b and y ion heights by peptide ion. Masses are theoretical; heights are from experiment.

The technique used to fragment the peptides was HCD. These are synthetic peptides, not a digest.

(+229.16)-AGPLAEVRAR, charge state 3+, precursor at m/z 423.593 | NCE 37
175.119 <100> [y1]
358.229 <75> [b2]
251.166 <46> [y4 2+]
568.366 <23> [b4]
484.785 <21> [y9 2+]
630.368 <19> [y5]
501.326 <18> [y4]
701.405 <18> [y6]
456.275 <16> [y8 2+]
301.207 <14> [b1]
639.403 <13> [b5]
768.445 <10> [b6]
246.156 <9> [y2]
512.311 <9> [b8 2+]
351.206 <4> [y6 2+]

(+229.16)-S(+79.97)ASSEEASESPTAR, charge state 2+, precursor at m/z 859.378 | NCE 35
531.289 <100> [y5]
175.119 <51> [y1]
818.400 <51> [y8]
397.169 <42> [b1]
1321.587 <41> [y13]
444.257 <36> [y4]
947.443 <32> [y9]
1250.550 <28> [y12]
1163.517 <21> [y11]
747.363 <18> [y7]
900.355 <15> [b6]
246.156 <12> [y2]
660.331 <11> [y6]
555.238 <9> [b3]
771.312 <9> [b5]
971.392 <9> [b7]
1187.467 <8> [b9]
468.206 <6> [b2]

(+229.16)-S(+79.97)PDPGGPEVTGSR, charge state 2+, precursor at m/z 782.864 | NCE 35
956.480 <100> [y10]
609.248 <32> [b3]
397.169 <30> [b1]
175.119 <12> [y1]
1168.559 <11> [y12]
519.289 <8> [y5]
478.743 <5> [y10 2+]
745.384 <4> [y7]
802.405 <4> [y8]
319.172 <3> [y3]
820.344 <3> [b6]
859.427 <2> [y9]
1071.506 <2> [y11]
262.151 <1> [y2]
763.323 <1> [b5]
1046.439 <1> [b8]
1390.609 <1> [b12]

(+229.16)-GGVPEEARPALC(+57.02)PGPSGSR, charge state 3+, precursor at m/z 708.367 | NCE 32
663.341 <100> [y13 2+]
513.282 <42> [b8 2+]
798.419 <42> [b6]
1098.536 <34> [y11]
443.282 <31> [b3]
727.862 <28> [y14 2+]
733.885 <26> [b12 2+]
840.910 <23> [y16 2+]
669.377 <21> [b5]
657.331 <19> [y7]
810.922 <16> [b14 2+]
175.119 <13> [y1]
974.991 <11> [b18 2+]
653.869 <9> [b11 2+]
549.772 <7> [y11 2+]
817.362 <7> [y8]
902.964 <6> [b16 2+]
931.475 <6> [b17 2+]
344.213 <5> [b2]
869.457 <5> [b7]
918.955 <4> [y18 2+]
930.446 <4> [y9]
597.327 <3> [b10 2+]
287.192 <2> [b1]
329.169 <2> [y7 2+]
503.257 <2> [y5]
560.279 <2> [y6]
627.822 <2> [y12 2+]
890.444 <2> [y17 2+]
1001.483 <2> [y10]
319.172 <1> [y3]
409.185 <1> [y8 2+]
782.411 <1> [b13 2+]

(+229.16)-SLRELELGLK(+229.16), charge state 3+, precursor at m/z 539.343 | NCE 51
376.276 <100> [y1]
317.202 <88> [b1]
546.381 <72> [y3]
430.286 <61> [b2]
293.697 <42> [b3 2+]
479.282 <25> [b6 2+]
659.465 <25> [y4]
489.360 <23> [y2]
358.219 <20> [b4 2+]
957.557 <19> [b6]
586.387 <11> [b3]
715.430 <11> [b4]
564.335 <9> [b8 2+]
788.508 <8> [y5]
1127.662 <8> [b8]
414.761 <6> [b5 2+]
828.514 <5> [b5]
535.824 <3> [b7 2+]
1070.641 <3> [b7]

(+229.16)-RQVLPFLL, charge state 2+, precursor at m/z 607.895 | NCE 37
485.805 <100> [b6 2+]
412.271 <83> [b5 2+]
542.347 <37> [b7 2+]
363.745 <34> [b4 2+]
970.604 <29> [b6]
726.482 <26> [b4]
245.186 <20> [y2]
613.398 <10> [b3]
132.102 <7> [y1]
489.307 <7> [y4]
386.271 <5> [b1]

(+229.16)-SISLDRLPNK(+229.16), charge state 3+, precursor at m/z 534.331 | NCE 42
587.371 <100> [y3]
428.782 <50> [y5 2+]
517.318 <46> [b3]
451.269 <43> [b6 2+]
376.276 <41> [y1]
490.319 <37> [y2]
317.202 <35> [b1]
745.429 <35> [b5]
294.189 <24> [y3 2+]
430.286 <22> [b2]
700.456 <19> [y4]
630.402 <18> [b4]
586.353 <14> [y8 2+]
642.896 <6> [y9 2+]
613.359 <5> [b9 2+]
507.811 <4> [b7 2+]
542.837 <3> [y7 2+]
486.295 <2> [y6 2+]
556.337 <1> [b8 2+]
901.530 <1> [b6]
971.584 <1> [y6]
1171.700 <1> [y8]

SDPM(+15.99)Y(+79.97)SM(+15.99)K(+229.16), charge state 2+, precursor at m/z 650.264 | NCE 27
549.234 <100> [y6 2+]
610.343 <5> [y3]
853.373 <3> [y4]
376.276 <2> [y1]
606.748 <2> [y7 2+]
690.184 <2> [b5]
447.154 <1> [b4]
523.311 <1> [y2]

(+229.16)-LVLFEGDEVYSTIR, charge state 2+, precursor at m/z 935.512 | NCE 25
343.254 <100> [b1]
442.323 <99> [b2]
555.407 <83> [b3]
867.457 <60> [y7]
1003.566 <55> [b7]
831.518 <54> [b5]
1039.505 <43> [y9]
702.475 <41> [b4]
175.119 <31> [y1]
1315.616 <29> [y11]
1168.548 <25> [y10]
1428.701 <25> [y12]
738.414 <21> [y6]
639.346 <15> [y5]
1527.769 <15> [y13]
1132.609 <12> [b8]
476.283 <11> [y4]
1231.677 <10> [b9]
288.203 <7> [y2]
389.251 <7> [y3]
1394.740 <5> [b10]
888.539 <4> [b6]

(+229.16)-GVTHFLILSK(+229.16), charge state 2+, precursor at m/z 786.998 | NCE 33
463.308 <100> [y2]
576.392 <87> [y3]
802.560 <81> [y5]
689.476 <74> [y4]
771.435 <74> [b5]
884.519 <71> [b6]
624.367 <70> [b4]
487.308 <63> [b3]
386.260 <58> [b2]
949.628 <58> [y6]
997.603 <58> [b7]
376.276 <56> [y1]
1086.687 <36> [y7]
1187.735 <36> [y8]
1110.687 <31> [b8]
287.192 <23> [b1]
442.763 <12> [b6 2+]
594.371 <7> [y8 2+]
1197.719 <7> [b9]
543.847 <6> [y7 2+]

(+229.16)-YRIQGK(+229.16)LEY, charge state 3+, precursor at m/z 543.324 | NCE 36
275.171 <100> [b2 2+]
838.487 <100> [y5]
182.081 <85> [y1]
618.369 <69> [y8 2+]
847.499 <69> [b5]
393.234 <46> [b1]
662.419 <46> [b3]
966.546 <38> [y6]
1079.630 <31> [y7]
395.742 <23> [b4 2+]
549.335 <23> [b2]
781.466 <23> [y4]
424.253 <15> [b5 2+]
602.882 <15> [b6 2+]
790.477 <15> [b4]
311.124 <8> [y2]
331.713 <8> [b3 2+]
659.424 <8> [b7 2+]

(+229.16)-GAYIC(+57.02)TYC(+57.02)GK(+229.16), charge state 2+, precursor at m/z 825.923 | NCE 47
358.229 <100> [b2]
521.292 <74> [b3]
287.192 <54> [b1]
634.376 <17> [b4]
433.297 <15> [y2]
376.276 <14> [y1]
593.328 <11> [y3]
794.407 <10> [b5]
756.391 <6> [y4]
857.439 <3> [y5]
895.455 <3> [b6]